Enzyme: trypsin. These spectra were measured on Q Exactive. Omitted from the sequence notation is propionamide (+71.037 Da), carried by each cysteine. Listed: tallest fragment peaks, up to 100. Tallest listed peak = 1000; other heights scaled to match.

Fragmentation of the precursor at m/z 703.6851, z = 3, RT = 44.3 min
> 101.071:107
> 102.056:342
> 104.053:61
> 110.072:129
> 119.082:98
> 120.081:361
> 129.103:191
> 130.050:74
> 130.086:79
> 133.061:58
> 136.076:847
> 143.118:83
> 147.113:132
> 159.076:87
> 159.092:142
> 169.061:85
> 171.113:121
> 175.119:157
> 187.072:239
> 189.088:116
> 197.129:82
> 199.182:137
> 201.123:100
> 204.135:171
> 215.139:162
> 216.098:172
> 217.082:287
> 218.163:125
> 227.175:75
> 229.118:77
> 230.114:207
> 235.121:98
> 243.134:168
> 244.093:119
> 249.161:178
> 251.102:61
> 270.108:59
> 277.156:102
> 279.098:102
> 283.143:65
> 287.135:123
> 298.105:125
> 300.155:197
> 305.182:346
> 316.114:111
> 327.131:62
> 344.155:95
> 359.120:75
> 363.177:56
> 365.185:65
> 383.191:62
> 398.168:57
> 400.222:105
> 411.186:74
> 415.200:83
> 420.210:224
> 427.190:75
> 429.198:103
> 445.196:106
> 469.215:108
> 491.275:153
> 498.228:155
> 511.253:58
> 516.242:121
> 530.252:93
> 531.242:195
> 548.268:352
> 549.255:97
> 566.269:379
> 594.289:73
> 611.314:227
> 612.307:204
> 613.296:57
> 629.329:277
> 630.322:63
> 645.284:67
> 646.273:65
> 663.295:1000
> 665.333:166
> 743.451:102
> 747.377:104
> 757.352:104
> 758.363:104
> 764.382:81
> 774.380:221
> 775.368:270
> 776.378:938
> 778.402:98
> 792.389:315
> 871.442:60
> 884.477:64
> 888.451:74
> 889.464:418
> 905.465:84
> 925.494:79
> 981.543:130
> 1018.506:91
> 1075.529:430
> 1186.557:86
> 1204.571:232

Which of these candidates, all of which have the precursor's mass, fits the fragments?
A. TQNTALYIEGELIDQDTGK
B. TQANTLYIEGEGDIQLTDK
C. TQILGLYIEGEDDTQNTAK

Answer: A, TQNTALYIEGELIDQDTGK.

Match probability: 99%
Assignments: imm. Q 101.07; imm. E 102.06; y1-H2O 129.10; y1-NH3 130.09; imm. Y 136.08; y1 147.11; TG internal 159.08; EG-H2O internal 169.06; EG internal 187.07; DT-CO internal 189.09; LI-CO internal 199.18; ID-CO internal 201.12; y2 204.14; IE-CO internal 215.14; NT internal 216.10; DT internal 217.08; LI internal 227.18; ID internal 229.12; b2 230.11; IE internal 243.13; DQ internal 244.09; LY-CO internal 249.16; LY internal 277.16; NTA internal 287.14; EGE-H2O internal 298.11; IEG internal 300.16; y3 305.18; EGE internal 316.11; b3-NH3 327.13; b3 344.16; DQD internal 359.12; NTAL internal 400.22; y4 420.21; b4-H2O 427.19; IEGE internal 429.20; b5-H2O 498.23; b5 516.24; y5-H2O 530.25; y5-NH3 531.24; y5 548.27; b6-H2O 611.31; b6 629.33; y6-H2O 645.28; y6-NH3 646.27; y6 663.30; y7-H2O 758.36; b7-H2O 774.38; b7-NH3 775.37; y7 776.38; b7 792.39; b8-NH3 888.45; y8 889.46; b8 905.47; y9 1018.51; y10 1075.53; y11-H2O 1186.56; y11 1204.57